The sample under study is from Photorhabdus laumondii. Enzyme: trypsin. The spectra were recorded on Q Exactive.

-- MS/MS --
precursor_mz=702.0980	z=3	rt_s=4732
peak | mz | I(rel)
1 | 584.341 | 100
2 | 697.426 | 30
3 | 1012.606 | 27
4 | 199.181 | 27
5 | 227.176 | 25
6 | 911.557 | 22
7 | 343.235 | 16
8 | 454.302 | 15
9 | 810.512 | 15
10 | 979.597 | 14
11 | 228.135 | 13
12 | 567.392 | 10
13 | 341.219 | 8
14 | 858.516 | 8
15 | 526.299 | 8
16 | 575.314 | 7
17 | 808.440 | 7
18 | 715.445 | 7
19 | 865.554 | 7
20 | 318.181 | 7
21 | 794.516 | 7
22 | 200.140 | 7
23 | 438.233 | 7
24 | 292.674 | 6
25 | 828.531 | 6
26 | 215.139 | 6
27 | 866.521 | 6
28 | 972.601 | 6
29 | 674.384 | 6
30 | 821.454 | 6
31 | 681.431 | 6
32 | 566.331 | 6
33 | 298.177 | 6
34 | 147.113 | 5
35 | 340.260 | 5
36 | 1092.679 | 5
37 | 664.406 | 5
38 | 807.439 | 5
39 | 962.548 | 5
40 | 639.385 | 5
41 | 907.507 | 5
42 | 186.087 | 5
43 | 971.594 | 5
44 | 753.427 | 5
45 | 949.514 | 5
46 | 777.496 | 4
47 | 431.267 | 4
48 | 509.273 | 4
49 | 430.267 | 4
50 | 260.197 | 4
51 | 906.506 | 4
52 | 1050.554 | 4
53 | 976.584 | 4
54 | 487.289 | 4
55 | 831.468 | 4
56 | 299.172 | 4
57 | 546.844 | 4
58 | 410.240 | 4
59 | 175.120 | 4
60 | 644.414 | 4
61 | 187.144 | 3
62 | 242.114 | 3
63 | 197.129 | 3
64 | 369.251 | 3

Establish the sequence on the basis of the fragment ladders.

The neutral mass of the precursor (m/z 702.0980, 3+) is 2103.272 Da.

y ladder (C-terminus first), start = water + proton (19.018):
y1 147.113: +128.095 = K
y3 343.235: +196.122 = a gap, perhaps P + V
y4 430.267: +87.032 = S
y5 487.289: +57.022 = G
y6 584.341: +97.052 = P
y7 697.426: +113.085 = L/I
y8 810.512: +113.086 = L/I
y9 911.557: +101.045 = T
y10 1012.606: +101.049 = T
From the end of the y ladder to the whole peptide (MH+): 1091.67 = residues not identified by this step

b fragments, read from the N-terminus, starting with one proton (1.007):
b2 227.176: +226.169 = tentatively L/I + L/I
b3 340.260: +113.084 = L/I
b4 454.302: +114.042 = N
b5 567.392: +113.090 = L/I
b? 681.431: +114.039 = tentatively N, or G + G
b? 794.516: +113.085 = L/I
b? 865.554: +71.038 = A
b? 979.597: +114.043 = N
b? 1092.679: +113.082 = L/I

Combined: [gap 226.169]LNL[gap 114.039]LANLTTLLPGS[gap 196.122]K. These steps give only the mass of each gap. L is written for L/I.

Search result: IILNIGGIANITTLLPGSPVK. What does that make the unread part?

II accounts for the 226.169 gap (calc. 226.168).
GG accounts for the 114.039 gap (calc. 114.043).
PV accounts for the 196.122 gap (calc. 196.121).
Peptide mass: 2103.267 Da (calculated).

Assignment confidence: very high, 99%
Fragment matches: 147.113 [y(1)], 343.235 [y(3)], 430.267 [y(4)], 487.289 [y(5)], 584.341 [y(6)], 292.674 [y(6)^2], 697.426 [y(7)], 810.512 [y(8)], 911.557 [y(9)], 1012.606 [y(10)], 227.176 [b(2)], 340.260 [b(3)], 454.302 [b(4)], 567.392 [b(5)], 681.431 [b(7)], 794.516 [b(8)], 865.554 [b(9)], 979.597 [b(10)], 1092.679 [b(11)], 566.331 [y(6)-H2O], 664.406 [b(7)-NH3], 777.496 [b(8)-NH3], 199.181 [a(2)], 186.087 [internal AN], 187.144 [internal IT-CO], 197.129 [internal PV], 200.140 [internal LN-CO], 215.139 [internal IT], 228.135 [internal LN], 242.114 [internal PGS], 299.172 [internal IAN], 341.219 [internal ILN], 438.233 [internal PGSPV]